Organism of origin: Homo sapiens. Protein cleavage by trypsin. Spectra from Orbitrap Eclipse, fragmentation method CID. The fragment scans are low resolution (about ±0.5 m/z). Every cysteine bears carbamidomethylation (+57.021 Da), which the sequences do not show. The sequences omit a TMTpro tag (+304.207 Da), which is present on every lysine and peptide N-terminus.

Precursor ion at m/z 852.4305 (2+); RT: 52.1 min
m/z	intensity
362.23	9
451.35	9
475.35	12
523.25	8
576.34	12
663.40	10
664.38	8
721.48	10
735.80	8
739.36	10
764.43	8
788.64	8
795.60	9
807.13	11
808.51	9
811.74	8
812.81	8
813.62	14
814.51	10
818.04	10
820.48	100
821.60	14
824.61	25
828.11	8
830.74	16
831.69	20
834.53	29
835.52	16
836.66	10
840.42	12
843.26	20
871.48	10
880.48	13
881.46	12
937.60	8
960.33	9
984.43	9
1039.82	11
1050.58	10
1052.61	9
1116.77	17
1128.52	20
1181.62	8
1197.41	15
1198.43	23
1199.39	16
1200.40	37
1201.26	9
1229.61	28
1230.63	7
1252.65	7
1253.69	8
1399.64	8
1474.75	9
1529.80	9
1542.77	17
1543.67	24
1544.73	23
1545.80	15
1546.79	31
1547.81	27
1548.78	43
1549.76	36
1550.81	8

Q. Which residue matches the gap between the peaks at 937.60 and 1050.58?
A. Gap of 112.98 observed, consistent with residue mass 113.08 for leucine or isoleucine (L/I).

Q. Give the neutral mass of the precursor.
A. By the relation M = (m/z − 1.00728) × 2, M is 1702.846 Da.

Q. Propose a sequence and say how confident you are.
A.
* GITGSCGLMANYR 0.99

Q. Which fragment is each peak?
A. b1 362.23, b2 475.35, y4 523.25, b3 576.34, y7 824.61, b6 880.48, b7 937.60, y8 984.43, b8 1050.58, y10 1128.52, b9 1181.62, y11 1229.61, y11 M+1 1230.63, b10 1252.65, b12 1529.80

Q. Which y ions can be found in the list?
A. y4, y7, y8, y10 and y11.